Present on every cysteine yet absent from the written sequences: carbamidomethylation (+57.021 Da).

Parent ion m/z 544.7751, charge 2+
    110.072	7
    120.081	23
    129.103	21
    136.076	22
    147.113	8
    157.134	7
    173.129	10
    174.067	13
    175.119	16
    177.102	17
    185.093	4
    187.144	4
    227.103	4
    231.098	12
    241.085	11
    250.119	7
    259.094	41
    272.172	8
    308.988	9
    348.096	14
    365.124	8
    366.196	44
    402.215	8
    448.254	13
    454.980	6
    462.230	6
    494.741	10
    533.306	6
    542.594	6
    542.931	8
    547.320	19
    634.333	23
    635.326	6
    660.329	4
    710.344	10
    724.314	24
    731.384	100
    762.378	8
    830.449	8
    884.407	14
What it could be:
#1 EEVPSFQPR - 99%
Molecular formula: C48H73N13O16
Calculated mass: 1087.5298 Da
Error: +5.3 ppm
Intensity explained: 49%
Cleavages seen: 5 of 8
Source protein: Villin-like protein (VILL, O15195)
Location: 605-613
Interpreted peaks: 175.119 = y1+, 272.172 = y2+, 634.333 = y5+, 731.384 = y6+, 366.196 = y6++, 830.449 = y7+, 259.094 = b2+, 241.085 = b2-H2O+, 231.098 = a2+, 185.093 = internal-PS, 120.081 = Imm-F

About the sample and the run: Derived from Homo sapiens. Fragmentation: HCD.